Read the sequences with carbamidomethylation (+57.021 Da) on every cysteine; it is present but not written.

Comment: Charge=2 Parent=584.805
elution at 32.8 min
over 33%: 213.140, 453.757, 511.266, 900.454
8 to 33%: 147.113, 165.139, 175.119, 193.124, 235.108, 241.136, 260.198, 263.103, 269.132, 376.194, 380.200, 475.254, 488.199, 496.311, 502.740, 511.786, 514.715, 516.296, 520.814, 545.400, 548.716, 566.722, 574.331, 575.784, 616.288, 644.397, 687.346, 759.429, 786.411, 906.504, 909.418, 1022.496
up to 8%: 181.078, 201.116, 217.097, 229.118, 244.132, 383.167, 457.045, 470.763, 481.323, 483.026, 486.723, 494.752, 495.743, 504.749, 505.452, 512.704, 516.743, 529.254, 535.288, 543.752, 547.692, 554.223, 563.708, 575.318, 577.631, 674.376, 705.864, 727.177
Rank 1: FDFDKNAALK
Assignment confidence: confident
Share of listed intensity explained: 30%; Backbone bonds with an ion: 5 of 9; Neutral mass: 1167.595 Da
Marked peaks:
| m/z | ion |
|---|---|
| 147.113 | y1 |
| 260.198 | y2 |
| 759.429 | y7 |
| 906.504 | y8 |
| 453.757 | y8^2 |
| 511.266 | y9^2 |
| 263.103 | b2 |
| 909.418 | b8 |
| 1022.496 | b9 |
| 502.740 | b9-H2O^2 |
| 235.108 | a2 |

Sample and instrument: Taxonomy: Toxoplasma gondii ME49. Sample details: extract: streptavidin enrichment of biotinylated proteins, in-gel tryptic digest. The protein sample was treated with trypsin for digestion.